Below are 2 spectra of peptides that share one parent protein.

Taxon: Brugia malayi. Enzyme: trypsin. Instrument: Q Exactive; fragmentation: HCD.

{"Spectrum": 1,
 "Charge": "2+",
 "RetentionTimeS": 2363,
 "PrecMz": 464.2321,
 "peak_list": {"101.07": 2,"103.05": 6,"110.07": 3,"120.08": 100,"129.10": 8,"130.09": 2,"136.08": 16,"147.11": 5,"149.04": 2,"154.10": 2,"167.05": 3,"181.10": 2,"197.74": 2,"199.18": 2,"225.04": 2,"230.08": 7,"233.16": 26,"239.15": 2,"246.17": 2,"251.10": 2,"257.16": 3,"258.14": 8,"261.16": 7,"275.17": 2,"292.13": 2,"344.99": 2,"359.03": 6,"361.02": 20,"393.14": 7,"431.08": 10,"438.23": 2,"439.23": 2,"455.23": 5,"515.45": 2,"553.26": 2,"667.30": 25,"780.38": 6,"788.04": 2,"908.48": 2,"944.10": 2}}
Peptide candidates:
* FLNDYQK: very strong
Peak labels:
101.07 immonium Q
120.08 immonium F
129.10 y1-H2O
130.09 y1-NH3
136.08 immonium Y
147.11 y1
230.08 int(ND)
233.16 a2
257.16 y2-H2O
258.14 y2-NH3
261.16 b2
275.17 y2
292.13 int(YQ)
393.14 int(NDY)
438.23 y3
553.26 y4
667.30 y5
780.38 y6

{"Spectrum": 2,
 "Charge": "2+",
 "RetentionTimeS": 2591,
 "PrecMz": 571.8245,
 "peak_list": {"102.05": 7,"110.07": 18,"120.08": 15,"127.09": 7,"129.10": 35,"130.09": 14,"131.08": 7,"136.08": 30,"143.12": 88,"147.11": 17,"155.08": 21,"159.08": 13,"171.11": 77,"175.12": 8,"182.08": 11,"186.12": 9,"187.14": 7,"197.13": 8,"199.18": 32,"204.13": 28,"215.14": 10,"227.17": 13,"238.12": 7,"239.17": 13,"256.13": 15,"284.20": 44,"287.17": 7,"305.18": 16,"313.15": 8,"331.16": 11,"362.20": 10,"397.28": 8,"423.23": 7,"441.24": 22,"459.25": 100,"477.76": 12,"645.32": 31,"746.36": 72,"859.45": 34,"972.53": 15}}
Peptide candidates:
* AVLLTGEPGTGK: very strong
Peak labels:
102.05 immonium E
127.09 int(PG-CO)
129.10 y1-H2O
130.09 y1-NH3
131.08 int(TG-CO)
143.12 a2
147.11 y1
155.08 int(PG)
159.08 int(TG)
171.11 b2
186.12 y2-H2O
187.14 int(LT-CO)
197.13 int(LT-H2O)
199.18 int(LL-CO)
204.13 y2
215.14 int(LT)
227.17 int(LL)
238.12 int(PGT-H2O)
256.13 int(PGT)
284.20 b3
287.17 y3-H2O
305.18 y3
313.15 int(PGTG)
362.20 y4
397.28 b4
441.24 y5-H2O
459.25 y5
477.76 y10-H2O²⁺
645.32 y7
746.36 y8
859.45 y9
972.53 y10

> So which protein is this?
RuvB-like helicase (Bma-ruvb-2, A0A1I9G102).

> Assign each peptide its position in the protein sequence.
AVLLTGEPGTGK (101-112), FLNDYQK (471-477).

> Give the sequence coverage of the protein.
The coverage comes to 19 of 482 residues, or 4%.